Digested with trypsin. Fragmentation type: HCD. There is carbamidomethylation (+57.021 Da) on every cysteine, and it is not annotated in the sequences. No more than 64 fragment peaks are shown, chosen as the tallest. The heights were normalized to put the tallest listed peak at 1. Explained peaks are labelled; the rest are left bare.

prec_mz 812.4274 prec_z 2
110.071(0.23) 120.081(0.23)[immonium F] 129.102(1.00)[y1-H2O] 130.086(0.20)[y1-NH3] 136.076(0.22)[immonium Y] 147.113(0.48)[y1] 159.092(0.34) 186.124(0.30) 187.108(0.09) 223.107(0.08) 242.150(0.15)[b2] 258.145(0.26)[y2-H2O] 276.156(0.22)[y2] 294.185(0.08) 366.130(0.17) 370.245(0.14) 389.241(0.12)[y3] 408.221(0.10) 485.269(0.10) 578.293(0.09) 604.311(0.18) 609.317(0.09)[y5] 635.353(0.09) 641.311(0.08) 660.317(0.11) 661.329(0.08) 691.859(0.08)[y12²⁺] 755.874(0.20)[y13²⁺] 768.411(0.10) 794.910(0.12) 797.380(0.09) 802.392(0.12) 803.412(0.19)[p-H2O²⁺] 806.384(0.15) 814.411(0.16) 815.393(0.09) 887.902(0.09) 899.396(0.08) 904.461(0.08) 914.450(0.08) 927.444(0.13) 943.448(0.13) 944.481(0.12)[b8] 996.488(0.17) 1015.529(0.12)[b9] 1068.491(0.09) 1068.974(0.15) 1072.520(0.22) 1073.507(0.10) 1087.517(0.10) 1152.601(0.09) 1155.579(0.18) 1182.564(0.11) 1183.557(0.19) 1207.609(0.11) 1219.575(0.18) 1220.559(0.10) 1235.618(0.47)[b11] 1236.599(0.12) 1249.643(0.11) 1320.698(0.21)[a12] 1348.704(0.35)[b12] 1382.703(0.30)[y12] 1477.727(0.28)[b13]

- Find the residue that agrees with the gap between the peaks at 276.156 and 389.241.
  Difference 113.085, in line with leucine or isoleucine (L/I) (residue mass 113.084).

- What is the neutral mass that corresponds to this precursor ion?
  1622.840 Da. Working: subtract the proton mass 1.00728 from the m/z, then multiply by 2.

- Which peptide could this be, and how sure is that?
  LQGLNDRFAGYIEK
Certainty: 99%
Runners-up: n/a